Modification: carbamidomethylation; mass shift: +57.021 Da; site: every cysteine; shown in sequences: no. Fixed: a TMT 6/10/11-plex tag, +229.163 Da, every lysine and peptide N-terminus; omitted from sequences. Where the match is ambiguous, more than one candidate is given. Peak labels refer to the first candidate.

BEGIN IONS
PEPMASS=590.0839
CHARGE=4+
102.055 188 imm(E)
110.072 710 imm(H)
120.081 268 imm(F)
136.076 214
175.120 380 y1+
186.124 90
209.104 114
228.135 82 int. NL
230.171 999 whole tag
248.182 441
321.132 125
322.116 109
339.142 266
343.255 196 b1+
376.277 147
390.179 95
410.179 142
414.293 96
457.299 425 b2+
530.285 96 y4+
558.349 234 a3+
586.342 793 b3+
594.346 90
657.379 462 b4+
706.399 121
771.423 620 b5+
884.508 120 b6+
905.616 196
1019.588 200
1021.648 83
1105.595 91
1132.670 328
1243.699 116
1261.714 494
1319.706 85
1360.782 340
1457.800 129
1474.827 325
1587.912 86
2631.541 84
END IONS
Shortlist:
1) LNEANLNVELMKHFAR 99%
Mods: only the fixed ones; Theoretical neutral mass: 2356.3091 Da; Precursor mass error: -1.1 ppm; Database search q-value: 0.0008; Taxon: Homo sapiens

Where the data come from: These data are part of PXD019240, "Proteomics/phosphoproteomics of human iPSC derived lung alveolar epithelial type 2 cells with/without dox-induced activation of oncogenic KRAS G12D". The sample analysed here came from Homo sapiens. Cleaved with trypsin. Mass spectrometer: Q Exactive HF-X. Where isotope peaks gave a fragment's charge, it was converted to its singly charged m/z.